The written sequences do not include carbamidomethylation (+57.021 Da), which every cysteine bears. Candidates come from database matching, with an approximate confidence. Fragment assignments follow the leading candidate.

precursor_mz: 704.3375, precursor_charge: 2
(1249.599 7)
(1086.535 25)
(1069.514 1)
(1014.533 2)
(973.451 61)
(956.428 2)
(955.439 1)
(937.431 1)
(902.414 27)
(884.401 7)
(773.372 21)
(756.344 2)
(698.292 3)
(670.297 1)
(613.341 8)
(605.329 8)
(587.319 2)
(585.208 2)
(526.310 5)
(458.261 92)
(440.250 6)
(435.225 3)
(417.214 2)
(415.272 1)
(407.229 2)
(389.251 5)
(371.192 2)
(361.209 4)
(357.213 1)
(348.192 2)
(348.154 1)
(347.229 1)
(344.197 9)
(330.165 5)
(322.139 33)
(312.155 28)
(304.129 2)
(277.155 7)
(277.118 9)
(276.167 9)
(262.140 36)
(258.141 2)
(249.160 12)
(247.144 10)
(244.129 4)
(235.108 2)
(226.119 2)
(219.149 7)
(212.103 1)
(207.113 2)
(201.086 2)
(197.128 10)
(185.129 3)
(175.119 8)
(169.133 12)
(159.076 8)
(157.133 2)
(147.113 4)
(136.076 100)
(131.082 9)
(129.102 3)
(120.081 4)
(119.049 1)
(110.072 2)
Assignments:
175.119,y1 +R
276.167,y2 +T
389.251,y3 +I
526.310,y4 +H
613.341,y5 +S
773.372,y6 +C
902.414,y7 +E
973.451,y8 +A
1086.535,y9 +L
1249.599,y10 +Y
159.076,b2 +SA
322.139,b3 +Y
435.225,b4 +L
756.344,y6-NH3
884.401,y7-H2O
955.439,y8-H2O
956.428,y8-NH3
1069.514,y9-NH3
304.129,b3-H2O
417.214,b4-H2O
131.082,a2
407.229,a4
157.133,internal LA-CO
185.129,internal LA
201.086,internal AE
207.113,internal AY-CO
235.108,internal AY
249.160,internal YL-CO
277.155,internal YL
348.192,internal AYL
110.072,immonium H
136.076,immonium Y
Sequence: SAYLAECSHITR (firm, 99%)
Mods: only the fixed ones
Chemical formula: C59H94N18O20S
Calculated monoisotopic mass: 1406.6612 Da
Matched intensity: 58%
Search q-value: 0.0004

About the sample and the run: The study covers Spodoptera frugiperda and Trichoplusia ni. Sample conditions: strain: Sf21; material: cells; extract: tryptic peptides, high pH reversed-phase prefractionated; method: MaxQuant Andromeda peak list, HCD FTMS. Peptides were produced with trypsin as the protease. Fragment peaks have been charge-reduced to 1+ wherever their charge could be determined.